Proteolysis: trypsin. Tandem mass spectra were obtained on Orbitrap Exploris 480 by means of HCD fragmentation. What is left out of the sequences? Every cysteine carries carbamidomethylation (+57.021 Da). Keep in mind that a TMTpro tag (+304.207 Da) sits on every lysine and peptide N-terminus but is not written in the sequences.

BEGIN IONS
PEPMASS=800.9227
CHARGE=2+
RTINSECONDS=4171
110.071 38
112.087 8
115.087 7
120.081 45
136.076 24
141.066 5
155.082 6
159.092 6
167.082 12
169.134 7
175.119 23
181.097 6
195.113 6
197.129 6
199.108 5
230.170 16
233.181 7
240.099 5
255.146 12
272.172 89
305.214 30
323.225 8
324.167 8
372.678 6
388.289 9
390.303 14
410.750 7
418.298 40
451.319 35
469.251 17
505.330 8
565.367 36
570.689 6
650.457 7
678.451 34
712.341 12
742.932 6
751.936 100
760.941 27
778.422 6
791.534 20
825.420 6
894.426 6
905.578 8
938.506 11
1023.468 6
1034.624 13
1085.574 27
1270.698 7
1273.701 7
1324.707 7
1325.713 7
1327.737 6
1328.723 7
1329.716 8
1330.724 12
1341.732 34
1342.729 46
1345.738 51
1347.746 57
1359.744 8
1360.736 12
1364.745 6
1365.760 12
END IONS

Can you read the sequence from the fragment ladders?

Given a precursor m/z of 800.9227 and a charge of 2+, the neutral mass equals 1599.831 Da.

For the b series, read from the N-terminus and start from a proton (1.007):
b1 418.298: +417.291 = L/I with the terminal +304.21
b2 565.367: +147.069 = F
b3 678.451: +113.084 = L/I
b4 791.534: +113.083 = L/I
b5 905.578: +114.044 = N
b6 1034.624: +129.046 = E
Whole peptide (MH+, less water) minus the last b ion: 548.20 = a gap that this step does not resolve

These singly charged ions give only part of the sequence: LFLLNE[548.20]. Mass does not tell L from I, so L stands for either.

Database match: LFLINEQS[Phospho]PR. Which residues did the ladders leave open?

- QS[Phospho]PR: calculated 548.211, observed 548.20
Whole peptide: calculated 1599.835 Da, measured 1599.831.

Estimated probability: 0.99
Fragment ions: {"112.087": "Imm-R-NH3", "120.081": "Imm-F", "175.119": "y1", "255.146": "y2-NH3", "272.172": "y2", "305.214": "tag ion", "390.303": "a1", "418.298": "b1", "469.251": "y4-H3PO4", "565.367": "b2", "650.457": "a3", "678.451": "b3", "712.341": "y6-H3PO4", "751.936": "p-H3PO4²⁺", "791.534": "b4", "825.420": "y7-H3PO4", "905.578": "b5", "938.506": "y8-H3PO4", "1034.624": "b6", "1085.574": "y9-H3PO4"}